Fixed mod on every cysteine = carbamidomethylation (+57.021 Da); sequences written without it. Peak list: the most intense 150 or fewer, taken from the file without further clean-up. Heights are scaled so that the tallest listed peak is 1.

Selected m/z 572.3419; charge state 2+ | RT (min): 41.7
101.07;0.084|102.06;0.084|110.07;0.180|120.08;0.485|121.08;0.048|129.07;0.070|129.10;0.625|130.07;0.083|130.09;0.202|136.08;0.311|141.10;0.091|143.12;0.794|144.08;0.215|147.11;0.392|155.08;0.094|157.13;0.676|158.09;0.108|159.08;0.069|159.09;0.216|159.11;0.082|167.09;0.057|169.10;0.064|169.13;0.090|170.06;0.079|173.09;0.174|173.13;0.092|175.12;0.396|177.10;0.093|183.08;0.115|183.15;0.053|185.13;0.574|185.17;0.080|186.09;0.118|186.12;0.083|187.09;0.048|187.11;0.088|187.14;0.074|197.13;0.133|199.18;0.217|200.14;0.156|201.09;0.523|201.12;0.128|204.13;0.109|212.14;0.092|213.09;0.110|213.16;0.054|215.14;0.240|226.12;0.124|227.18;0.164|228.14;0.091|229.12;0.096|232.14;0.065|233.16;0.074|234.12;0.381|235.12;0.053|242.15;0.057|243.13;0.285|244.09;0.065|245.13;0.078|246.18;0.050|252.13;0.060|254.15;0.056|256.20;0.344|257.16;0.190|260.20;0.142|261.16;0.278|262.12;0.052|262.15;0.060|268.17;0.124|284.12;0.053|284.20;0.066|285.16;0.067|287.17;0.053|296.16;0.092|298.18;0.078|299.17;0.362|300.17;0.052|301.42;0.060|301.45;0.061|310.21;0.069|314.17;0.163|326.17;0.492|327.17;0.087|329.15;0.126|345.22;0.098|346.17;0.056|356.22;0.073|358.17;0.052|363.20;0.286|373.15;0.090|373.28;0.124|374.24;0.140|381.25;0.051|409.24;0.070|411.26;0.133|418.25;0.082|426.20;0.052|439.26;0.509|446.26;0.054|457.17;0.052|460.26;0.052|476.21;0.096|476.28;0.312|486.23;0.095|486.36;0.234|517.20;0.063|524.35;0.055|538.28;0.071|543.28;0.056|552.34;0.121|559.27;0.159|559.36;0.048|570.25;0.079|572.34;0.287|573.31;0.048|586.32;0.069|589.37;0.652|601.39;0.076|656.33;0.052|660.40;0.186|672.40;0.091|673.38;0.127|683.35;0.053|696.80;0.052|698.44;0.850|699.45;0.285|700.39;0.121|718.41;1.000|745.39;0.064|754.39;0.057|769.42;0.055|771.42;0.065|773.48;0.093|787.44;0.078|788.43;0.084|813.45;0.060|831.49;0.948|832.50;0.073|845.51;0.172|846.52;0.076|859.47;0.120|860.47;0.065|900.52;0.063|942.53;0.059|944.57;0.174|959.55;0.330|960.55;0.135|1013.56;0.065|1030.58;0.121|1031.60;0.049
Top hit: LANFPDLLIK, confident, 99%
Mass error: -0.6 ppm
Intensity explained: 31%
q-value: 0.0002
Species: Equus caballus
Marked peaks:
mz,ion
147.11,y1
260.20,y2
373.28,y3
486.36,y4
601.39,y5
698.44,y6
845.51,y7
959.55,y8
1030.58,y9
185.13,b2
299.17,b3
543.28,b5
129.10,y1-18
130.09,y1-17
942.53,y8-17
1013.56,y9-17
157.13,a2
572.34,prec^2+
326.17,PDL internal
439.26,PDLL internal
552.34,PDLLI internal
120.08,immonium F
121.08,immonium F iso1
300.17,b3 iso1
327.17,PDL internal iso1
699.45,y6 iso1
846.52,y7 iso1

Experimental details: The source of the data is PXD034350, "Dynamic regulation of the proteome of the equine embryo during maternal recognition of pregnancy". Sample: Equus caballus. Conditions of this sample: material: embryo (conceptus). Proteins were digested with trypsin. The instrument in this experiment was Q Exactive HF; ions were fragmented by HCD.